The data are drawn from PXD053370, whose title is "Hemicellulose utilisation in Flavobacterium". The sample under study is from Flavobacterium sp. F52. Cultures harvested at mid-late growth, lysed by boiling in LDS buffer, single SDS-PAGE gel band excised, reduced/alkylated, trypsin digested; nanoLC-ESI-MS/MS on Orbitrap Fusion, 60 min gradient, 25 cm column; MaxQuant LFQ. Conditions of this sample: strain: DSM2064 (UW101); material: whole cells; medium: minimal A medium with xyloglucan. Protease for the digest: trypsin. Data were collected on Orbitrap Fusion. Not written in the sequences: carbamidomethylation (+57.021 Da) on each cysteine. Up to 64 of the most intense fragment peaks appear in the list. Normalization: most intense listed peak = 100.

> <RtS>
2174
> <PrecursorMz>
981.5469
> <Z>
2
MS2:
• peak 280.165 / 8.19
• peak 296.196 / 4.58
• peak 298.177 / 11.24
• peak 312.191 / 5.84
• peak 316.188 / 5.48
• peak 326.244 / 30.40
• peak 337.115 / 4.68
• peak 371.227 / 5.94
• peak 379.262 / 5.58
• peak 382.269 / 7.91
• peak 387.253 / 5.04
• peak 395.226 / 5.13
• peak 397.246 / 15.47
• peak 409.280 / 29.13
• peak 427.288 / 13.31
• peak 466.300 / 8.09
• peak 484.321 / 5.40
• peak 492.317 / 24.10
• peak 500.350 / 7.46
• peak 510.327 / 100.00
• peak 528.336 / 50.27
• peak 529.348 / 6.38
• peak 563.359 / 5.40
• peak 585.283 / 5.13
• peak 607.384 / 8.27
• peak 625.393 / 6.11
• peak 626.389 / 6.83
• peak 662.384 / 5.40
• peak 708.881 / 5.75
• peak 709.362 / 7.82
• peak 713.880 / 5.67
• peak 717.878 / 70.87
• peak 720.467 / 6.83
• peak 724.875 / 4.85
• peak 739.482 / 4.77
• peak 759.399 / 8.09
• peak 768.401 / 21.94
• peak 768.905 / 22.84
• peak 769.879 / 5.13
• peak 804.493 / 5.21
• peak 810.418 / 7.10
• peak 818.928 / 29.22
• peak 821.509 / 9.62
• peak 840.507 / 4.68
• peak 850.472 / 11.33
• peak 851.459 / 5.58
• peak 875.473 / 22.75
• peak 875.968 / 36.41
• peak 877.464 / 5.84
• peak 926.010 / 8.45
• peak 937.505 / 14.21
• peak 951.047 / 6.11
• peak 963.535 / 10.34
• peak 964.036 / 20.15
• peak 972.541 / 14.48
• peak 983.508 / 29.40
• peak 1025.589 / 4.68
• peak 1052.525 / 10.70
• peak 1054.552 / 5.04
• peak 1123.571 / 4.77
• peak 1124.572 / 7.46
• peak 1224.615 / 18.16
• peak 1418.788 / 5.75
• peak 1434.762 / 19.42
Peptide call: IVLTTPLTADSPINEHLK
ID confidence: very high
Modifications: none
Chemical formula: C88H148N22O28
Monoisotopic mass: 1961.0833 Da
Matched intensity: 71%
Bond coverage: 10 of 17
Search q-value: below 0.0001
Measured neutral mass: 1961.079 Da
Marked peaks: 850.472 = y7, 937.505 = y8, 1052.525 = y9, 1123.571 = y10, 1224.615 = y11, 1434.762 = y13, 717.878 = y13²⁺, 768.401 = y14²⁺, 818.928 = y15²⁺, 875.473 = y16²⁺, 326.244 = b3, 427.288 = b4, 528.336 = b5, 625.393 = b6, 1025.589 = b10, 708.881 = y13-H2O²⁺, 709.362 = y13-NH3²⁺, 759.399 = y14-H2O²⁺, 810.418 = y15-NH3²⁺, 409.280 = b4-H2O, 510.327 = b5-H2O, 607.384 = b6-H2O, 720.467 = b7-H2O, 821.509 = b8-H2O, 1418.788 = b14-H2O, 972.541 = precursor-H2O²⁺, 280.165 = internal SPI-H2O, 298.177 = internal SPI, 312.191 = internal TPL, 585.283 = internal PLTADS, 768.905 = y14²⁺ isotope, 875.968 = y16²⁺ isotope